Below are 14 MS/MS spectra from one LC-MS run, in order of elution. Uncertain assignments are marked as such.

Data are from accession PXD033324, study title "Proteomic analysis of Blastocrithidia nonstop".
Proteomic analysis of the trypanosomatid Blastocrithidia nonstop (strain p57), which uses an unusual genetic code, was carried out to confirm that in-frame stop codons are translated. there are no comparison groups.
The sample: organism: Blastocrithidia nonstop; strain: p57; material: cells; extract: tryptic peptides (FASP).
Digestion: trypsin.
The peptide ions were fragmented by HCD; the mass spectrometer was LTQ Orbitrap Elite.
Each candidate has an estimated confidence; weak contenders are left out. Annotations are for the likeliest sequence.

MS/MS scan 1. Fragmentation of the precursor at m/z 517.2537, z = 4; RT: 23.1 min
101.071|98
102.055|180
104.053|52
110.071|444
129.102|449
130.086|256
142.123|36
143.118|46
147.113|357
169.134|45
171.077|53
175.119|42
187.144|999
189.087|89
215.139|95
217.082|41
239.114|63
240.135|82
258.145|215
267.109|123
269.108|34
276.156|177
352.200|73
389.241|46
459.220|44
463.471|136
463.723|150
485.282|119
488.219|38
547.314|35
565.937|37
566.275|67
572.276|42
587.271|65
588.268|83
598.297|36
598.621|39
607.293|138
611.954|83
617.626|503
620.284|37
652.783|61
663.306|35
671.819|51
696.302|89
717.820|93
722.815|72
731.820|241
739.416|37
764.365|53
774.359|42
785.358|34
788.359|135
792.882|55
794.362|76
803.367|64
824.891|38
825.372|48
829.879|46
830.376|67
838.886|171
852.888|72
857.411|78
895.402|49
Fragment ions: none made
Possible identities: no reliable match

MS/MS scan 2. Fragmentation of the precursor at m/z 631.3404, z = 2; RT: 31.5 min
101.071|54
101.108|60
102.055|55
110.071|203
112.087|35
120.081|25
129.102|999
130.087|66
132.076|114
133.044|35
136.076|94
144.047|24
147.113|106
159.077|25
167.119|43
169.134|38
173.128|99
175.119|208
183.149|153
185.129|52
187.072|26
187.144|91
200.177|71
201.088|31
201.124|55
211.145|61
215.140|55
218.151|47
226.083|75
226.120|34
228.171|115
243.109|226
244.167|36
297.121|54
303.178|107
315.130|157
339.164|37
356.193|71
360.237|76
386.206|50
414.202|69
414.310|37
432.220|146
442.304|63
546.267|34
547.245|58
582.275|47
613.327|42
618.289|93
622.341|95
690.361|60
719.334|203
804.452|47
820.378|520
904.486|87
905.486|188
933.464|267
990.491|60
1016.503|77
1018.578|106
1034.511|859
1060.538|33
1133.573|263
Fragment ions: none made
Possible identities: unknown

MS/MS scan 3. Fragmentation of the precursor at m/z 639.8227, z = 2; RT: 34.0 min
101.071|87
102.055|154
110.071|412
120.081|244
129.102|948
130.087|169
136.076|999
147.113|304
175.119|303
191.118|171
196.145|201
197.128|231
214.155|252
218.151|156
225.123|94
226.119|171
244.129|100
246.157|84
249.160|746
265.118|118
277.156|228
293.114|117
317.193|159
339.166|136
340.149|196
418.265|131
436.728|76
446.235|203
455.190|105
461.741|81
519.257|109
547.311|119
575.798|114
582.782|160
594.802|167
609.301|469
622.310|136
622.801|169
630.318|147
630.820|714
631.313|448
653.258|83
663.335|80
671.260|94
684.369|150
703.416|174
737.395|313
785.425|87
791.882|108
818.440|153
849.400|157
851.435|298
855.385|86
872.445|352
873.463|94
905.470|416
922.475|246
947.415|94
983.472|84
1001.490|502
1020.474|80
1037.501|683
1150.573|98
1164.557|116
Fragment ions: none made
Possible identities: not identified
Seems to contain ions of: LYESTHESLAK, 2+, precursor 639.32. Ions: 147.113 -> y1, 218.151 -> y2, 277.156 -> b2, 418.265 -> y4, 547.311 -> y5, 684.369 -> y6, 872.445 -> y8, 947.415 -> b8, 1001.490 -> y9, 1164.557 -> y10

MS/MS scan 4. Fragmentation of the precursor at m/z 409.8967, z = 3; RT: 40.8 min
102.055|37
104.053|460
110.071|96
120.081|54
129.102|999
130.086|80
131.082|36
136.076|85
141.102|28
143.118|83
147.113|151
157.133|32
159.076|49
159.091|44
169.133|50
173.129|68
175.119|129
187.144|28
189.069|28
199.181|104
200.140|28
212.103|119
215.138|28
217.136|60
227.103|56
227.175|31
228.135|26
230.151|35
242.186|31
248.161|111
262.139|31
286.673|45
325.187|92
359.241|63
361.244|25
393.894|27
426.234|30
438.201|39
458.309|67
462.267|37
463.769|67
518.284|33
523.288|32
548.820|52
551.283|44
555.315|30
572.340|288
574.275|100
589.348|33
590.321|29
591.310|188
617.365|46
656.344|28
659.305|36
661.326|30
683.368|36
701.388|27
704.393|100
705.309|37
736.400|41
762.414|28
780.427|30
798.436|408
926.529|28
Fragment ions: 147.113 -> y1 +K, 248.161 -> y2 +T, 361.244 -> y3 +I, 572.340 -> y5 +PN, 286.673 -> y5 2+, 701.388 -> y6 +E, 798.436 -> y7 +P, 926.529 -> y8 +K, 463.769 -> y8 2+, 548.820 -> y10 2+ +GL, 189.069 -> b2 +MG, 656.344 -> b6, 129.102 -> y1-H2O, 130.086 -> y1-NH3, 230.151 -> y2-H2O, 555.315 -> y5-NH3, 683.368 -> y6-H2O, 780.427 -> y7-H2O, 325.187 -> internal PNI, 426.234 -> internal PNIT, 438.201 -> internal PEPN, 551.283 -> internal PEPNI, 102.055 -> imm. E, 104.053 -> imm. M
Possible identities: {"MGLKPEPNITK": "99%"}
Monoisotopic mass: 1226.6693 Da; Intensity explained: 59%; Backbone bonds with an ion: 9 of 10; Residues whose order the peaks leave open: P7-N8

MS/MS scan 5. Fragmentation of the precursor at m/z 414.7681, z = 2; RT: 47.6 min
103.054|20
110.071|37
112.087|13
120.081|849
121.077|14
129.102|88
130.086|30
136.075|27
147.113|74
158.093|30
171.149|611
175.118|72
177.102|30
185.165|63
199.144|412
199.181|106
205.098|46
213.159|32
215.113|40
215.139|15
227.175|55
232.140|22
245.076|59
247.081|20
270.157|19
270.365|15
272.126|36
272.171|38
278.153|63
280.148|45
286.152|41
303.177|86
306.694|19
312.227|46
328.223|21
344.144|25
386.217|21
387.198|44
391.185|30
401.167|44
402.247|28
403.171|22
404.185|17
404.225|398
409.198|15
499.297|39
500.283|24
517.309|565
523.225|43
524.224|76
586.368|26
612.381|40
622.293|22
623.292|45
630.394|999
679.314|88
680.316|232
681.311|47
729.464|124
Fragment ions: 175.118 -> y1 +R, 232.140 -> y2 +G, 303.177 -> y3 +A, 404.225 -> y4 +T, 517.309 -> y5 +L, 630.394 -> y6 +I, 729.464 -> y7 +V, 199.144 -> b2 +VV, 312.227 -> b3 +I, 158.093 -> y1-NH3, 215.113 -> y2-NH3, 286.152 -> y3-NH3, 386.217 -> y4-H2O, 387.198 -> y4-NH3, 499.297 -> y5-H2O, 500.283 -> y5-NH3, 612.381 -> y6-H2O, 306.694 -> y6-H2O 2+, 171.149 -> a2, 185.165 -> internal VI-CO, 199.181 -> internal IL-CO, 213.159 -> internal VI, 215.139 -> internal LT, 227.175 -> internal IL, 328.223 -> internal ILT, 112.087 -> imm. R-NH3
Possible identities: {"VVILTAGR": "99%"}
Monoisotopic mass: 827.5229 Da; Intensity explained: 63%; Backbone bonds with an ion: 7 of 7; Residues whose order the peaks leave open: none

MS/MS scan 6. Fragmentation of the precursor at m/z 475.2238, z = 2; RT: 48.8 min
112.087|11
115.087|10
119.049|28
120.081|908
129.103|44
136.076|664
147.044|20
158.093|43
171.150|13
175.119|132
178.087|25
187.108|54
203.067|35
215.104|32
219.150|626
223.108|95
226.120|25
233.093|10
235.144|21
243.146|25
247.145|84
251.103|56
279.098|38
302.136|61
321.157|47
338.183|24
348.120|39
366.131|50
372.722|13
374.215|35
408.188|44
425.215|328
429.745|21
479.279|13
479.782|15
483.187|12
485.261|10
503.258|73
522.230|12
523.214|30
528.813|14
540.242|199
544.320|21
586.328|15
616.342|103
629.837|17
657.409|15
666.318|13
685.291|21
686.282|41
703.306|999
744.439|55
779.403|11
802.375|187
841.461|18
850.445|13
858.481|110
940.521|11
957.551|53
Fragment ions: 175.119 -> y1 +R, 338.183 -> y2 +Y, 425.215 -> y3 +S, 540.242 -> y4 +D, 703.306 -> y5 +Y, 802.375 -> y6 +V, 247.145 -> b2 +FV, 158.093 -> y1-NH3, 321.157 -> y2-NH3, 408.188 -> y3-NH3, 522.230 -> y4-H2O, 523.214 -> y4-NH3, 685.291 -> y5-H2O, 686.282 -> y5-NH3, 219.150 -> a2, 203.067 -> internal DS, 279.098 -> internal YD, 112.087 -> imm. R-NH3, 120.081 -> imm. F, 136.076 -> imm. Y
Possible identities: {"FVYDSYR": "95%"}
Monoisotopic mass: 948.4341 Da; Intensity explained: 78%; Backbone bonds with an ion: 6 of 6; Residues whose order the peaks leave open: none
Probably mixed in: YSDVVNKLEQAR, 3+, precursor 474.58. Ions: 251.103 -> b2, 366.131 -> b3, 374.215 -> y3, 503.258 -> y4, 616.342 -> y5, 744.439 -> y6, 858.481 -> y7, 957.551 -> y8

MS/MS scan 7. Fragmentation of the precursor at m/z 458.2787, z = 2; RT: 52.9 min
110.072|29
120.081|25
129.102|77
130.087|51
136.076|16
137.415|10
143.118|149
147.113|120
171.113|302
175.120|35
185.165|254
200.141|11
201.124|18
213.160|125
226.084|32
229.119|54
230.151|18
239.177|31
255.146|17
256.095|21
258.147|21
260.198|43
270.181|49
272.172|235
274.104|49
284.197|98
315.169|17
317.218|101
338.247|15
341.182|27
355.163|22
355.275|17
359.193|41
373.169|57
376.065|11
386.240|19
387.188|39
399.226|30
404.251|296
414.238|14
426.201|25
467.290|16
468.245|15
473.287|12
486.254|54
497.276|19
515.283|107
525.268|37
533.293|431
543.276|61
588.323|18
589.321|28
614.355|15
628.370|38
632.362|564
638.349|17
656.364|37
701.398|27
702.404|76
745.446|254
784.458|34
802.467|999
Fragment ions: 147.113 -> y1 +K, 260.198 -> y2 +I, 317.218 -> y3 +G, 404.251 -> y4 +S, 533.293 -> y5 +E, 632.362 -> y6 +V, 745.446 -> y7 +L, 802.467 -> y8 +G, 171.113 -> b2 +LG, 284.197 -> b3 +L, 656.364 -> b7, 129.102 -> y1-H2O, 130.087 -> y1-NH3, 386.240 -> y4-H2O, 515.283 -> y5-H2O, 258.147 -> y5-H2O 2+, 614.355 -> y6-H2O, 784.458 -> y8-H2O, 638.349 -> b7-H2O, 143.118 -> a2, 628.370 -> a7, 185.165 -> internal LV-CO, 201.124 -> internal VE-CO, 213.160 -> internal LV, 229.119 -> internal VE, 256.095 -> internal ESG-H2O, 270.181 -> internal GLV, 274.104 -> internal ESG, 373.169 -> internal VESG, 387.188 -> internal ESGI, 399.226 -> internal GLVE
Possible identities: {"LGLVESGIK": "99%"}
Monoisotopic mass: 914.5437 Da; Intensity explained: 82%; Backbone bonds with an ion: 8 of 8; Residues whose order the peaks leave open: none

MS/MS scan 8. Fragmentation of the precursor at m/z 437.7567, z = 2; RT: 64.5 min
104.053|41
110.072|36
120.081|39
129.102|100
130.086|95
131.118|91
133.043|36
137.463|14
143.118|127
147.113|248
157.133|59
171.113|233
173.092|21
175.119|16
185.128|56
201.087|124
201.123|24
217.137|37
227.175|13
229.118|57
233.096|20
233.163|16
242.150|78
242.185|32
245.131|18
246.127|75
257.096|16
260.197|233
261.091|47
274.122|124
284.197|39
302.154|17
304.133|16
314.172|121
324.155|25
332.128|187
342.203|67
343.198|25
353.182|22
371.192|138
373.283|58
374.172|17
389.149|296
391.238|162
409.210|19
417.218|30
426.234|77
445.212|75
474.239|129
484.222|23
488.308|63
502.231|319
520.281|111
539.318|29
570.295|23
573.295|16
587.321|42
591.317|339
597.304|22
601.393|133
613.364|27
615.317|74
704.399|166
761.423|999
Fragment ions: 147.113 -> y1 +K, 260.197 -> y2 +I, 373.283 -> y3 +I, 488.308 -> y4 +D, 601.393 -> y5 +L, 761.423 -> y6 +C[+57.0215], 274.122 -> b2 +IC[+57.0215], 502.231 -> b4 +LD, 615.317 -> b5 +I, 129.102 -> y1-H2O, 130.086 -> y1-NH3, 242.185 -> y2-H2O, 484.222 -> b4-H2O, 597.304 -> b5-H2O, 246.127 -> a2, 474.239 -> a4, 587.321 -> a5, 201.123 -> internal LD-CO, 227.175 -> internal II, 229.118 -> internal LD, 342.203 -> internal LDI, 389.149 -> internal C[+57.0215]LD, 133.043 -> imm. C(cam)
Possible identities: {"IC[+57.0215]LDIIK": "70%", "IC[+57.0215]LDILK": "20%"}

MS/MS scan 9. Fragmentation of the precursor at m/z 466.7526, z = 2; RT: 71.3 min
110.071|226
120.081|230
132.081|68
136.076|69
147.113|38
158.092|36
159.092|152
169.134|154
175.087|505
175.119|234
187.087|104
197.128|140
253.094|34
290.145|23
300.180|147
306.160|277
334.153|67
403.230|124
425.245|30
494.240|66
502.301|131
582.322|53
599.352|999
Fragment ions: 175.119 -> y1 +R, 290.145 -> y2 +D, 403.230 -> y3 +L, 502.301 -> y4 +V, 599.352 -> y5 +P, 300.180 -> y5 2+, 334.153 -> b2 +FW, 158.092 -> y1-NH3, 582.322 -> y5-NH3, 306.160 -> a2, 169.134 -> internal PV-CO, 197.128 -> internal PV, 120.081 -> imm. F, 159.092 -> imm. W
Possible identities: {"FWPVLDR": "90%"}
Monoisotopic mass: 931.4916 Da; Intensity explained: 71%; Backbone bonds with an ion: 5 of 6; Residues whose order the peaks leave open: F1-W2

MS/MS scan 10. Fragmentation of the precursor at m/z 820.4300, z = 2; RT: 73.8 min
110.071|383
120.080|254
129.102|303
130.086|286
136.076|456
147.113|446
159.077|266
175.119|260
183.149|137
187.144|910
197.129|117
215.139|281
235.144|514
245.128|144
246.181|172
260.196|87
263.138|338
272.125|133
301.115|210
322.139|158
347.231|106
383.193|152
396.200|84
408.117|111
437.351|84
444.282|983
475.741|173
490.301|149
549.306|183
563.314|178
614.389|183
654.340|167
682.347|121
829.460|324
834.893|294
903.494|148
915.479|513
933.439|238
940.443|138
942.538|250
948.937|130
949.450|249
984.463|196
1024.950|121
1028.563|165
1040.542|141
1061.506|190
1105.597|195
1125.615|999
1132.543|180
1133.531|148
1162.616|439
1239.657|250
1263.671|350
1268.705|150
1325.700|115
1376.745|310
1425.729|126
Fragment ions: 147.113 -> y1 +K, 260.196 -> y2 +I, 347.231 -> y3 +S, 444.282 -> y4 +P, 1028.563 -> y10, 1125.615 -> y11 +P, 563.314 -> y11 2+, 1239.657 -> y12 +N, 1425.729 -> y14 +DA, 215.139 -> b2 +LT, 129.102 -> y1-H2O, 130.086 -> y1-NH3, 197.129 -> b2-H2O, 383.193 -> b4-H2O, 187.144 -> a2, 301.115 -> internal DAN
Possible identities: {"LTDANPASTPLDPSIK": "98%"}
Monoisotopic mass: 1638.8465 Da; Intensity explained: 38%; Backbone bonds with an ion: 8 of 15; Residues whose order the peaks leave open: L1-T2, D3-A4, A7-D12

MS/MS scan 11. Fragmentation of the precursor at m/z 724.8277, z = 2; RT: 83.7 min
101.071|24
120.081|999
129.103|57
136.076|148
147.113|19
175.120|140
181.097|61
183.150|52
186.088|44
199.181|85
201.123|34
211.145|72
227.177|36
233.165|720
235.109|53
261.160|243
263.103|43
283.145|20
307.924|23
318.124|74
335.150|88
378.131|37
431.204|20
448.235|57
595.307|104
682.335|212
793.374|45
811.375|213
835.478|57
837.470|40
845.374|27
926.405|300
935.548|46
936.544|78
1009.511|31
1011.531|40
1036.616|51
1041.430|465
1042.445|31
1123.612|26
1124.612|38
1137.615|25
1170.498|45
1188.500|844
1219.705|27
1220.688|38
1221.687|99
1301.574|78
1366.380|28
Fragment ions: 175.120 -> y1 +R, 335.150 -> y2 +C[+57.0215], 448.235 -> y3 +I, 595.307 -> y4 +F, 682.335 -> y5 +S, 811.375 -> y6 +E, 926.405 -> y7 +D, 1041.430 -> y8 +D, 1188.500 -> y9 +F, 1301.574 -> y10 +L, 261.160 -> b2 +FL, 318.124 -> y2-NH3, 431.204 -> y3-NH3, 793.374 -> y6-H2O, 1170.498 -> y9-H2O, 233.165 -> a2, 235.109 -> internal SF, 263.103 -> internal FD, 378.131 -> internal FDD, 120.081 -> imm. F
Possible identities: {"FLFDDESFIC[+57.0215]R": "99%"}
Monoisotopic mass: 1447.6442 Da; Intensity explained: 78%; Backbone bonds with an ion: 10 of 10; Residues whose order the peaks leave open: none

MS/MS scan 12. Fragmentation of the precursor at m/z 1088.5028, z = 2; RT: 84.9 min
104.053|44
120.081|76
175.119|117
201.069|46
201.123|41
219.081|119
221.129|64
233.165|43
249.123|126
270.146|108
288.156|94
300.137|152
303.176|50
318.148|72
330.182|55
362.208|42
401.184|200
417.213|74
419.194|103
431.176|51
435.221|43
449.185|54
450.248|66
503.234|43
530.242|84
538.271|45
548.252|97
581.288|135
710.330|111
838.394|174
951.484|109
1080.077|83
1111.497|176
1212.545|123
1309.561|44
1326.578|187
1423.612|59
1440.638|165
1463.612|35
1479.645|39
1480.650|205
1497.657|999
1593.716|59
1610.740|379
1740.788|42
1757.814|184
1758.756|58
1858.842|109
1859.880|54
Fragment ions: 175.119 -> y1 +R, 303.176 -> y2 +Q, 450.248 -> y3 +F, 581.288 -> y4 +M, 710.330 -> y5 +E, 838.394 -> y6 +Q, 951.484 -> y7 +I, 1111.497 -> y8 +C[+57.0215], 1212.545 -> y9 +T, 1326.578 -> y10 +N, 1440.638 -> y11 +N, 1497.657 -> y12 +G, 1610.740 -> y13 +I, 1757.814 -> y14 +F, 1858.842 -> y15 +T, 219.081 -> b2 +MS, 318.148 -> b3 +V, 419.194 -> b4 +T, 1309.561 -> y10-NH3, 1423.612 -> y11-NH3, 1479.645 -> y12-H2O, 1480.650 -> y12-NH3, 1593.716 -> y13-NH3, 1740.788 -> y14-NH3, 201.069 -> b2-H2O, 300.137 -> b3-H2O, 401.184 -> b4-H2O, 548.252 -> b5-H2O, 201.123 -> internal VT, 221.129 -> internal TF-CO, 249.123 -> internal TF, 270.146 -> internal SVT-H2O, 288.156 -> internal SVT, 362.208 -> internal TFI, 435.221 -> internal SVTF, 104.053 -> imm. M, 120.081 -> imm. F
Possible identities: {"MSVTFIGNNTC[+57.0215]IQEMFQR": "99%"}
Monoisotopic mass: 2174.9911 Da; Intensity explained: 88%; Backbone bonds with an ion: 16 of 17; Residues whose order the peaks leave open: M1-S2

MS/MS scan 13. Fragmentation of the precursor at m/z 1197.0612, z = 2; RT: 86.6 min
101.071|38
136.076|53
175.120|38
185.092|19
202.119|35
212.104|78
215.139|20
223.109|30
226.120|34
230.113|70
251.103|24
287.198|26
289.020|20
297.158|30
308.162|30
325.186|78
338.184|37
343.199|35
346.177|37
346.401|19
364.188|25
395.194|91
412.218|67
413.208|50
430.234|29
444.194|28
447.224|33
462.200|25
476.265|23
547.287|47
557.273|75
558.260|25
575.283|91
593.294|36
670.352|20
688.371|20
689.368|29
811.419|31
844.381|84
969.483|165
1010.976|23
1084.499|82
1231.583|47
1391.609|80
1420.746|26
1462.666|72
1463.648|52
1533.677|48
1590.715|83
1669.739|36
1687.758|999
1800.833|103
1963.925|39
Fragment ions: none made
Possible identities: no reliable match

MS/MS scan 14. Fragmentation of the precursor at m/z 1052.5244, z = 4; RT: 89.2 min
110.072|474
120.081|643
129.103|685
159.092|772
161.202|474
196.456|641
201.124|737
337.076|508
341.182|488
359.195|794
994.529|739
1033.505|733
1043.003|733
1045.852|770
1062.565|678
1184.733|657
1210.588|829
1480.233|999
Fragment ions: none made
Possible identities: unassigned